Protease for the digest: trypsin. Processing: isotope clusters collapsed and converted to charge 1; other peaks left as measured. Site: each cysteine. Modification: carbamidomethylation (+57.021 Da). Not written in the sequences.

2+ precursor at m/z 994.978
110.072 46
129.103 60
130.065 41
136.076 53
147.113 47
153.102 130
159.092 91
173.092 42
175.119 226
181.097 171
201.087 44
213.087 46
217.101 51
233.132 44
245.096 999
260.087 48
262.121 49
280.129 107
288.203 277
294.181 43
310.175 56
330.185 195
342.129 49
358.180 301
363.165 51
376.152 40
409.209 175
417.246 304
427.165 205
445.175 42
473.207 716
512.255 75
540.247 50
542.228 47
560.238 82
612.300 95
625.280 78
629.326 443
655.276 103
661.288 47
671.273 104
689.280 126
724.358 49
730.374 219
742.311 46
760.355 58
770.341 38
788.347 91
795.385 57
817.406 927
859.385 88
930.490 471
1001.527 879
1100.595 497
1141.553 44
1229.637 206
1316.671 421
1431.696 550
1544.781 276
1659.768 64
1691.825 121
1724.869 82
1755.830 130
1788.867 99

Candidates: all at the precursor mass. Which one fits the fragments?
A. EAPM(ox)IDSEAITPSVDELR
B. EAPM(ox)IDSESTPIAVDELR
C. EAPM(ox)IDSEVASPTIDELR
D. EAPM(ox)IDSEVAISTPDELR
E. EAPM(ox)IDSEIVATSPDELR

Answer: D
How many b and y ions match? 12 for A, 12 for B, 14 for C, 17 for D and 14 for E.

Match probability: 0.99
Marked peaks: y1 at 175.12 | y2 at 288.20 | y3 at 417.25 | y5 at 629.33 | y6 at 730.37 | y7 at 817.41 | y8 at 930.49 | y9 at 1001.53 | y10 at 1100.60 | y11 at 1229.64 | y12 at 1316.67 | y13 at 1431.70 | y14 at 1544.78 | y15 at 1691.83 | y16 at 1788.87 | b2 at 201.09 | b4 at 445.18 | y5-NH3 at 612.30 | y16-CH4SO at 1724.87 | b3-H2O at 280.13 | b4-H2O at 427.17 | b5-H2O at 540.25 | b6-H2O at 655.28 | b7-H2O at 742.31 | a2 at 173.09 | PD internal at 213.09 | PM(ox)-CO internal at 217.10 | PM(ox) internal at 245.10 | PDE internal at 342.13 | PM(ox)I internal at 358.18 | M(ox)ID internal at 376.15 | PM(ox)ID internal at 473.21 | PM(ox)IDS internal at 560.24 | PM(ox)IDSE internal at 689.28